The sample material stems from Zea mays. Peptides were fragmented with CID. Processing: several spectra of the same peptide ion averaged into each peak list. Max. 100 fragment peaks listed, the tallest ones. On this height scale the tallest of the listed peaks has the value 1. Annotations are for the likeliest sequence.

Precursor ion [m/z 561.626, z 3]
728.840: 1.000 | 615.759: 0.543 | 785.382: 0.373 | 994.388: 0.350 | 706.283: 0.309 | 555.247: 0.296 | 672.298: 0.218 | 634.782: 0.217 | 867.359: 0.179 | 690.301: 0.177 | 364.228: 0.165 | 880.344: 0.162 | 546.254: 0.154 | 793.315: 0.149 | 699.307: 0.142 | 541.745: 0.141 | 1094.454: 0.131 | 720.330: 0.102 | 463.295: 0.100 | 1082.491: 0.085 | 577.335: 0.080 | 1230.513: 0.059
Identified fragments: 546.25 -> y4, 706.28 -> y5, 793.32 -> y6, 880.34 -> y7, 994.39 -> y8, 1230.51 -> y10, 615.76 -> y10++, 672.30 -> y11++, 728.84 -> y12++, 785.38 -> y13++, 720.33 -> y12-NH3++, 364.23 -> LIH internal, 463.30 -> LIHV internal
Likeliest peptide: LILIHVNSSC(+57.02)QNER
Reliability: 99%
Not ruled out: none in contention
Monoisotopic mass: 1681.8570 Da | Explained intensity: 72% | Bonds covered: 9 of 13